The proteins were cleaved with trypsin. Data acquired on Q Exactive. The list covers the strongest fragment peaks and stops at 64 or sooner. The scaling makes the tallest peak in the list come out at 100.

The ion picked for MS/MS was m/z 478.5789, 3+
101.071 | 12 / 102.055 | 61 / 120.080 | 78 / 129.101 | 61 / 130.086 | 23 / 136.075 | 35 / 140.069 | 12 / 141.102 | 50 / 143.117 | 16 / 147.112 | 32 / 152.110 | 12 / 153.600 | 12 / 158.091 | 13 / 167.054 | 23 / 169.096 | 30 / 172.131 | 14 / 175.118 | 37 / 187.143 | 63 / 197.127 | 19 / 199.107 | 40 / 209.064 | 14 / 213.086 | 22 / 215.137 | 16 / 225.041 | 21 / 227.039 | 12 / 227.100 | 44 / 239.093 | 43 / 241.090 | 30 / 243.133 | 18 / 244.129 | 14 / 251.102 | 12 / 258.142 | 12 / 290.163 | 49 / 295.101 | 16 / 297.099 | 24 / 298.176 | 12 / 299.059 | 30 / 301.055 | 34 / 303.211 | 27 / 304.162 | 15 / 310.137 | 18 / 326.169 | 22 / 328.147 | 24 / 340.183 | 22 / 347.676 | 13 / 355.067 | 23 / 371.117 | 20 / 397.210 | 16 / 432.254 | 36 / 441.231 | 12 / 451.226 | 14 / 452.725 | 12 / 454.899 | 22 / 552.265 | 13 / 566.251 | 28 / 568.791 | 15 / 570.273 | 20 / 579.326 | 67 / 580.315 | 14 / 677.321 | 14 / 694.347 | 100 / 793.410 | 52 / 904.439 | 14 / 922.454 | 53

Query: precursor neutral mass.
Evaluating 3 × (m/z − 1.00728) gives 1432.715 Da.

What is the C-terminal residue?
That is lysine (K).

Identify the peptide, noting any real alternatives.
APETIEVDFERK
How sure: high, 99%

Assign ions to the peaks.
102.055 (immonium E), 120.080 (immonium F), 129.101 (y1-H2O+), 130.086 (y1-NH3+), 141.102 (a2+), 147.112 (y1+), 152.110 (y2++), 169.096 (b2+), 290.163 (y4++), 303.211 (y2+), 310.137 (internal PET-H2O), 328.147 (internal PET), 347.676 (y5++), 397.210 (y6++), 432.254 (y3+), 441.231 (internal PETI), 452.725 (y7-H2O++), 454.899 (y11+++), 568.791 (y9++), 570.273 (internal PETIE), 579.326 (y4+), 677.321 (y5-NH3+), 694.347 (y5+), 793.410 (y6+), 904.439 (y7-H2O+), 922.454 (y7+)